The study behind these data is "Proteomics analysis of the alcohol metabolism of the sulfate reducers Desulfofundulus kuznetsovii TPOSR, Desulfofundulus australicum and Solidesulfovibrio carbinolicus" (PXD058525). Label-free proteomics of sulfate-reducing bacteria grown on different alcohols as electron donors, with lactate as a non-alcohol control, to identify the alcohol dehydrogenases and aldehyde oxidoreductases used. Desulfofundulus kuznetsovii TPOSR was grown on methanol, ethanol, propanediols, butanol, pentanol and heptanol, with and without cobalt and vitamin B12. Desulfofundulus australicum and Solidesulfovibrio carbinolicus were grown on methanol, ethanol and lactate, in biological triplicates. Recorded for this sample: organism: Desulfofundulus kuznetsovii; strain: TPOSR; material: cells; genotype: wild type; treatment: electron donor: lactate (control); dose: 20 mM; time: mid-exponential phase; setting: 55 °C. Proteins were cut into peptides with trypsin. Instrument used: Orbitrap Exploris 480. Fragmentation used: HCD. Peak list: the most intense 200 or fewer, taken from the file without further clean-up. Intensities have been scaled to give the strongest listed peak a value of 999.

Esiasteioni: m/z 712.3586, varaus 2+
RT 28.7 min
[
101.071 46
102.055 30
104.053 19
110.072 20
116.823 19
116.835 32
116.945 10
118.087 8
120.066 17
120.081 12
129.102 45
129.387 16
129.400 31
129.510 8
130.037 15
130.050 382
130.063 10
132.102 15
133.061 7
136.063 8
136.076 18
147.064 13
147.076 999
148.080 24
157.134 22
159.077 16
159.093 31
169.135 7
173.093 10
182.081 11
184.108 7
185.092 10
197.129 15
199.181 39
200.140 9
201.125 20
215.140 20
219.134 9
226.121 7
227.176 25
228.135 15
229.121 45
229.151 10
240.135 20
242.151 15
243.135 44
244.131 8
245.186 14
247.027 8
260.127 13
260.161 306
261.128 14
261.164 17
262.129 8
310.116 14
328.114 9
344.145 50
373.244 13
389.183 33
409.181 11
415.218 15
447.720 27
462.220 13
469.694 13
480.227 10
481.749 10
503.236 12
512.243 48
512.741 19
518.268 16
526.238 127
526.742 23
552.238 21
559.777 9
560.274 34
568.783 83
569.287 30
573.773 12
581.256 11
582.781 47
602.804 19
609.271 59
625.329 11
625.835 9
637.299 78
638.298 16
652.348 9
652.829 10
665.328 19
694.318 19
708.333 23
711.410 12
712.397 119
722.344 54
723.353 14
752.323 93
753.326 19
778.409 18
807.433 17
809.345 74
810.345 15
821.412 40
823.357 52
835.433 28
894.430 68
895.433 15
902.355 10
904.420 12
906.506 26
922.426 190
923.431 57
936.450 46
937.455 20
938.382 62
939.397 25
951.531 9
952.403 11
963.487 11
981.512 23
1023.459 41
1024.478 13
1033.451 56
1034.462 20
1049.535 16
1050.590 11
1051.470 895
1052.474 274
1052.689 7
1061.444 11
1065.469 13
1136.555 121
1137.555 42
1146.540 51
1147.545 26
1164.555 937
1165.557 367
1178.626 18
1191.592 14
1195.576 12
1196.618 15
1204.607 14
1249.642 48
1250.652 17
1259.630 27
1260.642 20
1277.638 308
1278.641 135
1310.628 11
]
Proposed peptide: LDDVGHDGLELIQ (0.99)
Modified residues: none | Chemical formula: C61H98N16O23 | Cleavages seen: 10 of 12 | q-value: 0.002 | From protein: Probable transaldolase (tal, A0A1M6KCQ2) | Neutral mass: 1422.703 Da
Marked peaks: imm. Q 101.071, imm. E 102.055, imm. H 110.072, y1-NH3 130.050, y1 147.076, y1 iso1 148.080, internal LI-CO 199.181, a2 201.125, internal LI 227.176, b2 229.121, y2-H2O 242.151, y2-NH3 243.135, y2 260.161, y2 iso1 261.164, internal GHD 310.116, b3 344.145, y3 373.244, internal DVGH 409.181, b10²⁺ 526.238, b10²⁺ iso1 526.742, b11-H2O²⁺ 573.773, b11²⁺ 582.781, b6 637.299, b6 iso1 638.298, b7 752.323, b7 iso1 753.326, b8 809.345, b8 iso1 810.345, a9 894.430, a9 iso1 895.433, b9-H2O 904.420, b9 922.426, b9 iso1 923.431, y9-H2O 963.487, b10-H2O 1033.451, b10-H2O iso1 1034.462, b10 1051.470, b10 iso1 1052.474, a11 1136.555, a11 iso1 1137.555, b11-H2O 1146.540, b11-H2O iso1 1147.545, b11 1164.555, b11 iso1 1165.557, a12 1249.642, a12 iso1 1250.652, b12-H2O 1259.630, b12-H2O iso1 1260.642, b12 1277.638, b12 iso1 1278.641, y12 1310.628